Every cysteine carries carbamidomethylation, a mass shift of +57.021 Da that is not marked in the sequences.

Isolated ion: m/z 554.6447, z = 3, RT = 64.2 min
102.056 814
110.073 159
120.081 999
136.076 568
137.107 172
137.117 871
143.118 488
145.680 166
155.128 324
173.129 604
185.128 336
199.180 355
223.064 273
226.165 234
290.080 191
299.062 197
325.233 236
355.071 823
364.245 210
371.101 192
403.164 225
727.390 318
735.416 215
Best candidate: K[Label:13C(6)15N(2)]NILEESLCELVAK[Label:13C(6)15N(2)]
ID confidence: 0.90
Mods: a heavy SILAC label on K1 and a heavy SILAC label on K14 | Calculated monoisotopic mass: 1660.9041 Da | Cleavages seen: 6 of 13 | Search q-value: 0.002 | Source protein: DNA-dependent protein kinase catalytic subunit (PRKDC, P78527) | Location: 2334-2347 | Neutral mass: 1660.912 Da
Fragment annotation:
y1	155.128
y2	226.165
y3	325.233
y6	727.390
b3	364.245
b6	735.416
y1-H2O	137.117
E immonium	102.056

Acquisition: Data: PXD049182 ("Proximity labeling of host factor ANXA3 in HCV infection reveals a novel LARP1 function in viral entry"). Sample conditions: organism: Homo sapiens; hepatitis C virus; strain: Huh7.5; material: cell lysate streptavidin pull-down; extract: biotinylated proteins, streptavidin enrichment, in-gel trypsin digest. Digested with trypsin. Which instrument and fragmentation? Q Exactive and HCD.